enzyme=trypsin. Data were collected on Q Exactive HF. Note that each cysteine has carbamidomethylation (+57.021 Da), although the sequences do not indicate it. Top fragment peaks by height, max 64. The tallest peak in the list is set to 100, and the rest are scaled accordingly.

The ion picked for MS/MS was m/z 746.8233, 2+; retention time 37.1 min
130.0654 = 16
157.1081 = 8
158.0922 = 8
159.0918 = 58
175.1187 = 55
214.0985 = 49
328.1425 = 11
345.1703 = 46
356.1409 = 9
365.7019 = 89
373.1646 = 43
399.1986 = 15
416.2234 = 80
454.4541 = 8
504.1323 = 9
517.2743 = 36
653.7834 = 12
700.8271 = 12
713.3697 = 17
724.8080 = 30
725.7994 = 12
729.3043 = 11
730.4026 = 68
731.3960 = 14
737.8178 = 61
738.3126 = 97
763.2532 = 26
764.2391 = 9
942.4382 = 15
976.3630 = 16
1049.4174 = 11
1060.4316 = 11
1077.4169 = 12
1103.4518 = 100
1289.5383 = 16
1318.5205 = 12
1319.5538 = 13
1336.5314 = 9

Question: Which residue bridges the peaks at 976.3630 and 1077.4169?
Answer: The distance between the peaks is 101.0539, which fits the residue mass of threonine (T), 101.0477.

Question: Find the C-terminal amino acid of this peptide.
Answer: That is arginine (R).

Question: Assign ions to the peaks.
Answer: 175.1187 -> y1 | 416.2234 -> y4 | 517.2743 -> y5 | 730.4026 -> y7 | 365.7019 -> y7++ | 653.7834 -> y11++ | 373.1646 -> b2 | 763.2532 -> b5 | 976.3630 -> b7 | 1077.4169 -> b8 | 1318.5205 -> b11 | 157.1081 -> y1-H2O | 158.0922 -> y1-NH3 | 399.1986 -> y4-NH3 | 713.3697 -> y7-NH3 | 942.4382 -> y9-H2O | 1103.4518 -> y10-NH3 | 1289.5383 -> y11-NH3 | 345.1703 -> a2 | 1049.4174 -> a8 | 737.8178 -> prec-H2O++ | 738.3126 -> prec-NH3++ | 159.0918 -> Imm-W

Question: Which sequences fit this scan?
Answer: WWCN(deam)DGRTPGSR
P(correct): 90%

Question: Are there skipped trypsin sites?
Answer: Missed sites: 1, after R7.

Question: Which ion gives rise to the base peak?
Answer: Peak at m/z 1103.4518, assigned y10-NH3: the last 10 residues (CNDGRTPGSR), charge 1+ after loss of ammonia.

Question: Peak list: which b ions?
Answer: b2, b5, b7, b8 and b11.